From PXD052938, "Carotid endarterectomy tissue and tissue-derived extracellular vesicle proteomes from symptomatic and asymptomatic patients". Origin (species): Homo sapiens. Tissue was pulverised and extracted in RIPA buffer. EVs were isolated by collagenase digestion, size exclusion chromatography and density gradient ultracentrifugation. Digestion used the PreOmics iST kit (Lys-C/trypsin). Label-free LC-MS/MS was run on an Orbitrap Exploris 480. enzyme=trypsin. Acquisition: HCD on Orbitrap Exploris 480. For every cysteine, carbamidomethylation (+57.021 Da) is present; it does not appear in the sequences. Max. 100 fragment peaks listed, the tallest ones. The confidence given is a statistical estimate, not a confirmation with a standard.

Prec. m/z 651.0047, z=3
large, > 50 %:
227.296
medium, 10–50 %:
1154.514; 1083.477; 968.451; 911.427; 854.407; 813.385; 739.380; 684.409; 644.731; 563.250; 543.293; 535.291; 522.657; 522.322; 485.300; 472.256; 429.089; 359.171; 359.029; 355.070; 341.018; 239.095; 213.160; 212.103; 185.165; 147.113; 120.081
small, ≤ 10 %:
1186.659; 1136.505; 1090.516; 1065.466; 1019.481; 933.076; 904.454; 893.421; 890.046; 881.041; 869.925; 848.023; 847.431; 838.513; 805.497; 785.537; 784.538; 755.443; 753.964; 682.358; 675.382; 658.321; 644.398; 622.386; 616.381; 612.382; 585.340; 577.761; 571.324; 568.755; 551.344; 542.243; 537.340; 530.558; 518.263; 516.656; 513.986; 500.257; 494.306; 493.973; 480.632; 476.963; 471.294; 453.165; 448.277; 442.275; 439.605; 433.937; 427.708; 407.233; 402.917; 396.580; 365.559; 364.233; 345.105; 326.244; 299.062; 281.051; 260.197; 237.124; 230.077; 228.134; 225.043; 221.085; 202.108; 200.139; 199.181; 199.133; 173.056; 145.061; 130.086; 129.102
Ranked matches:
1. VILPNFLAN[Deamidated]GGDGFQM[Oxidation]IK: confident, 99%
Modified residues: deamidation on N9 and oxidation on M16 | Molecular formula: C89H139N21O26S | Calculated monoisotopic mass: 1949.9921 Da | Precursor error: +0.1 ppm | Explained intensity: 43% | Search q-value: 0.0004 | Organism: Homo sapiens | Measured neutral mass: 1949.992 Da | Residues the ladder does not order: V1-I2, P4-N5
Marked peaks: 120.081 imm. F; 129.102 y1-H2O; 130.086 y1-NH3; 147.113 y1; 185.165 a2; 213.160 b2; 230.077 int(N[Deamidated]GG); 260.197 y2; 326.244 b3; 345.105 int(N[Deamidated]GGD); 359.171 int(PNF); 407.233 y3; 427.708 y7++; 471.294 y4-CH4SO; 472.256 int(LPNF); 518.263 y4-NH3; 535.291 y4; 537.340 b5; 542.243 y10++; 543.293 int(PNFLA); 568.755 y11-H2O++; 577.761 y11++; 658.321 int(PNFLAN[Deamidated]); 675.382 y6-CH4SO; 682.358 y5; 684.409 b6; 739.380 y6; 813.385 y15++; 847.431 y8-CH4SO; 854.407 y7; 869.925 y16++; 893.421 y8-H2O; 904.454 y9-CH4SO; 911.427 y8; 968.451 y9; 1019.481 y10-CH4SO; 1065.466 y10-H2O; 1083.477 y10; 1090.516 y11-CH4SO; 1136.505 y11-H2O; 1154.514 y11